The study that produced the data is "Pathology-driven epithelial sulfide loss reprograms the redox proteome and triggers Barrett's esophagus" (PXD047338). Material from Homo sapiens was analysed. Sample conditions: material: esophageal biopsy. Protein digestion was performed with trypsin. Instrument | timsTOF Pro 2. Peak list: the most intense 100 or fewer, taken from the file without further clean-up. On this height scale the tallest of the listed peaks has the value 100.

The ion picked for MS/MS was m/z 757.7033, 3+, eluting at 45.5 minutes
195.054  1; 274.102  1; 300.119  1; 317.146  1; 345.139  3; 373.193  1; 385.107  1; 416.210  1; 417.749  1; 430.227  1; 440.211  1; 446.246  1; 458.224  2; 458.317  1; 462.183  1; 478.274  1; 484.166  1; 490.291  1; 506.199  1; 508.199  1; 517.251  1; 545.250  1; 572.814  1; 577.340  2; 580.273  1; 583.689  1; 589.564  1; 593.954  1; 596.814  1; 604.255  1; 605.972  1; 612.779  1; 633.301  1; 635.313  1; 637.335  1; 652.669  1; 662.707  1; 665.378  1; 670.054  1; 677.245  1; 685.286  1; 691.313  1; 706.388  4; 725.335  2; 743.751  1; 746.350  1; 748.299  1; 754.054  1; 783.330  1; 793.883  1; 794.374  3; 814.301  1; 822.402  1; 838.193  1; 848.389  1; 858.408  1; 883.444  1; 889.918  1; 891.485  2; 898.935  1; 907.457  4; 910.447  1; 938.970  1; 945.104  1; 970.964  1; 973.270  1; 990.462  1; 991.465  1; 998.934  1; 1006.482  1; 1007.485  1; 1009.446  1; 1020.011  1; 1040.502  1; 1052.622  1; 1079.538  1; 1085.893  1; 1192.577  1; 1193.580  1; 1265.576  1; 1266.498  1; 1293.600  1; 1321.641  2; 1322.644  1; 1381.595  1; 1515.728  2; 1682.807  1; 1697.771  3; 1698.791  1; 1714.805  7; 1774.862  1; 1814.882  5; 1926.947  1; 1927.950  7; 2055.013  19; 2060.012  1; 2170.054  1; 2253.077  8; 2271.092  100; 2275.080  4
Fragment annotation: {"490.291": "y_4", "577.340": "y_5 +S", "891.485": "y_8 +GKE", "446.246": "y_8++", "1192.577": "y_10 +WD", "1321.641": "y_11 +E", "793.883": "y_13++ +HQ", "1714.805": "y_14 +Q", "907.457": "y_15++ +V", "1926.947": "y_16 +L", "2055.013": "y_18 +GA", "2170.054": "y_19 +D", "274.102": "b_3 +TDG", "345.139": "b_4 +A", "458.224": "b_5 +L", "822.402": "b_8 +VQH", "1265.576": "b_11 +QEW", "633.301": "b_11++", "1697.771": "y_14-NH3", "898.935": "y_15-NH3++", "440.211": "b_5-H2O", "1040.502": "b_19-NH3++", "317.146": "a_4", "430.227": "a_5", "2271.092": "parent", "478.274": "int(LVQH)", "1193.580": "y_10 isotope", "1322.644": "y_11 isotope"}
Suggested sequence: TDGALVQHQEWDGKESTITR (fairly high)
Elemental formula: C96H151N29O35
Theoretical neutral mass: 2270.0927 Da
Mass error: -2.1 ppm
Share of listed intensity explained: 68%
Measured neutral mass: 2270.088 Da
Specificity: one end was not made by the enzyme